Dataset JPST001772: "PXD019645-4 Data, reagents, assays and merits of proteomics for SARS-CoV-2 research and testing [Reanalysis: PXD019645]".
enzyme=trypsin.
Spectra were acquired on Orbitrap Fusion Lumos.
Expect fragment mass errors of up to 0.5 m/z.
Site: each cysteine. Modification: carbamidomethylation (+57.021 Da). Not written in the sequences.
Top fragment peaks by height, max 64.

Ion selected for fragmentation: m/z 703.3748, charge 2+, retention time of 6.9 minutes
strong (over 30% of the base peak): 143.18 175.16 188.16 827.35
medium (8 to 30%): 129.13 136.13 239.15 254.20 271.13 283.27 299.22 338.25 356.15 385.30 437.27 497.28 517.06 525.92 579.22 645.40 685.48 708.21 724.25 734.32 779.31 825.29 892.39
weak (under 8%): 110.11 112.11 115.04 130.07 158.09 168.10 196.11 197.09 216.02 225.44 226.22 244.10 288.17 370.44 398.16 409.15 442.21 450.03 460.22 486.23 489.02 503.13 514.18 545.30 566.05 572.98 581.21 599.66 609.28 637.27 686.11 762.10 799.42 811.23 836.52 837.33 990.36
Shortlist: {"VREEIAEYQLR": 0.99}
Modified residues: none
Monoisotopic mass: 1404.7361 Da
Explained intensity: 34%
Bond coverage: 8 of 10
Residues the ladder does not order: V1-E3
Ions assigned: 175.16 y1, 288.17 y2, 579.22 y4, 708.21 y5, 779.31 y6, 892.39 y7, 385.30 b3, 514.18 b4, 827.35 b7, 990.36 b8, 158.09 y1-NH3, 271.13 y2-NH3, 398.16 y3-H2O, 239.15 b2-NH3, 497.28 b4-NH3, 609.28 b5-H2O, 486.23 a4, 136.13 imm(Y)